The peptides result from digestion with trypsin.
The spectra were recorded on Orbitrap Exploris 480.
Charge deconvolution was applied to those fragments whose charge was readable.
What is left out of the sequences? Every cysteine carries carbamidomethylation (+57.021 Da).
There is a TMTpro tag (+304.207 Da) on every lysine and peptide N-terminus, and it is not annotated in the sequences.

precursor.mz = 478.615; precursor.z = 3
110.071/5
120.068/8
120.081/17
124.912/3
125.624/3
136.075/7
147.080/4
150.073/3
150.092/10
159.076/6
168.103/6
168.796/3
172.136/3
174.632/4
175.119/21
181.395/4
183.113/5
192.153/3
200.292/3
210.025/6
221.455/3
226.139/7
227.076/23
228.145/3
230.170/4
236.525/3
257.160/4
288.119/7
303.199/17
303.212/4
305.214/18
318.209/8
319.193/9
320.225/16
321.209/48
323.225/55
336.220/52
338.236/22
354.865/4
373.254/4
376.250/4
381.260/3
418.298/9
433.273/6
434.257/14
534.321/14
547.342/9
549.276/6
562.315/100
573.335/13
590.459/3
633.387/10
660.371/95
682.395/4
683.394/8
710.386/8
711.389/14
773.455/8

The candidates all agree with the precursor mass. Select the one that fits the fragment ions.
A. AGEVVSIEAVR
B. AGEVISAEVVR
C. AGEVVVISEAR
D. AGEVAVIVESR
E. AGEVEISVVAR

(B)
In terms of matched b and y ions, the counts are 5 for A, 8 for B, 5 for C, 5 for D and 5 for E.

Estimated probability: 99%
Annotation: [(175.119, "y1"), (257.160, "y2-17"), (288.119, "internal-SAE"), (305.214, "tag ion"), (373.254, "y3"), (376.250, "b1"), (433.273, "b2"), (534.321, "a3"), (562.315, "b3"), (573.335, "y5"), (660.371, "y6"), (773.455, "y7")]